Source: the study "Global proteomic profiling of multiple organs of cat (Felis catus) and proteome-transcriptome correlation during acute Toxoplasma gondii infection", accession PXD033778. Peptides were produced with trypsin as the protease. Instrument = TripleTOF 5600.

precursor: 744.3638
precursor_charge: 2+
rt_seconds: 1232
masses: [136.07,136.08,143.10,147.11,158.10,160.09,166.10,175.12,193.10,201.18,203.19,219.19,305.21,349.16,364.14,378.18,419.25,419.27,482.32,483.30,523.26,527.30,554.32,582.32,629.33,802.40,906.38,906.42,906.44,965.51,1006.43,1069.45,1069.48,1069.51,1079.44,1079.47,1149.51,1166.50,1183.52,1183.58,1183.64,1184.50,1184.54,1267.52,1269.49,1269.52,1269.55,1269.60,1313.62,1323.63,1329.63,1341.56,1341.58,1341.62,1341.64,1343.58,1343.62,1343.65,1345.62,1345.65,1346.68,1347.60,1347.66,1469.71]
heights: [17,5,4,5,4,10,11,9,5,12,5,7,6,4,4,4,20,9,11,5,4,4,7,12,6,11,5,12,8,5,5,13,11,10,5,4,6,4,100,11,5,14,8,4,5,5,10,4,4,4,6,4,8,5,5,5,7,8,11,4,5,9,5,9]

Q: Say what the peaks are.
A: 175.12 -> y_1 +R; 523.26 -> y_4 +QGY; 906.42 -> y_7 +YGY; 1069.48 -> y_8 +Y; 419.25 -> b_1 +(itraq8)-N; 582.32 -> b_2 +Y; 802.40 -> b_4 +YG; 1313.62 -> b_8; 378.18 -> y_3-NH3; 554.32 -> a_2; 136.07 -> imm. Y; 305.21 -> tag ion

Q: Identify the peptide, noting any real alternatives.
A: (itraq8)-NYYGYQGYR
Conf.: almost certain, 99%
Could also be: none in contention

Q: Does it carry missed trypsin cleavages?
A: No.

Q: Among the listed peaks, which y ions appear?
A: y1, y4, y7 and y8.

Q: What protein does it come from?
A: Uncharacterized protein (HNRNPUL2, A0ABI7YLJ9), residues 739 to 747.